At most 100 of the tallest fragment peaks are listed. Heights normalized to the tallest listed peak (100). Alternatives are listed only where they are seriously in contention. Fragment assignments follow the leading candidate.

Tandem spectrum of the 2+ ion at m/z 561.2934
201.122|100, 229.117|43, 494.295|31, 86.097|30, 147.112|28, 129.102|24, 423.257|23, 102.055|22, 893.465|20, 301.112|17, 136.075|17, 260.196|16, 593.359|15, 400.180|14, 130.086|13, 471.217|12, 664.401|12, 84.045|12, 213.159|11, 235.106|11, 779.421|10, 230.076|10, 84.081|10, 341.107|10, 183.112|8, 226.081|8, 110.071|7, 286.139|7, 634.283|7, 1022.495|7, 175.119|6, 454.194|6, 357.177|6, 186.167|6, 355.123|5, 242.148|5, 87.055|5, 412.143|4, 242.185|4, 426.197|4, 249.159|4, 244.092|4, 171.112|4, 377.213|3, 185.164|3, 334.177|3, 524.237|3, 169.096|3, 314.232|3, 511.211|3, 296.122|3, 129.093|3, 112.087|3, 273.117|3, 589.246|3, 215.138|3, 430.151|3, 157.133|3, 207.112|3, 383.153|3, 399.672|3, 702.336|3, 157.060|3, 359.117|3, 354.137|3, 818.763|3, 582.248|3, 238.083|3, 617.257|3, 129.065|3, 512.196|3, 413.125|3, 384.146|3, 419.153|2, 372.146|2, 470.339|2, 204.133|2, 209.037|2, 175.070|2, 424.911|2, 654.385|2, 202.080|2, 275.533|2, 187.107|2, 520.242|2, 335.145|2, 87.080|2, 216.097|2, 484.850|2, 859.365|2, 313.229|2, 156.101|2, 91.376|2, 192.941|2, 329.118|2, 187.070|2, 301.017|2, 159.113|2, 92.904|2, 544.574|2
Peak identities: y1 +K 147.112; y2 +I 260.196; y3 +Y 423.257; y4 +A 494.295; y5 +V 593.359; y6 +A 664.401; y7 +D 779.421; y8 +N 893.465; y9 +E 1022.495; b2 +VE 229.117; y1-H2O 129.102; y1-NH3 130.086; y2-H2O 242.185; b5-H2O 511.211; b5-NH3 512.196; a2 201.122; internal-AV 171.112; internal-DA 187.070; internal-ND-CO 202.080; internal-AY-CO 207.112; internal-EN-CO 216.097; internal-EN-H2O 226.081; internal-ND 230.076; internal-AY 235.106; internal-AVA 242.148; internal-EN 244.092; internal-DAV 286.139; internal-NDA 301.112; internal-VAY 334.177; internal-END-H2O 341.107; internal-DAVA 357.177; internal-END 359.117; internal-NDAV 400.180; internal-ENDA 430.151; E-H2O immonium 84.045; K-NH3 immonium 84.081; L/I immonium 86.097; N immonium 87.055; E immonium 102.055; Y immonium 136.075
Match: VENDAVAYIK (confidence 0.99)
Mods: none; Chemical formula: C50H80N12O17; Monoisotopic mass: 1120.5764 Da; Source protein: Membrane-bound serine protease (NITMOv2_0376, A0A0K2G882); Protein's organism: Nitrospira moscoviensis; Precursor neutral mass: 1120.572 Da

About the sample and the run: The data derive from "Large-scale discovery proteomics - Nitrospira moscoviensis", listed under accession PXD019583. Source species: Nitrospira moscoviensis. Sample details: run type: fraction series; strain: M-1; genome: NZ_CP011801.1; material: cells; medium: NOB mineral salts medium with nitrite; setting: membrane bioreactor, steady state; extract: soluble protein fraction, high pH reversed-phase fractionated; fraction: high pH fraction 2. Proteins were subjected to digestion with trypsin. Spectra were acquired on Q Exactive.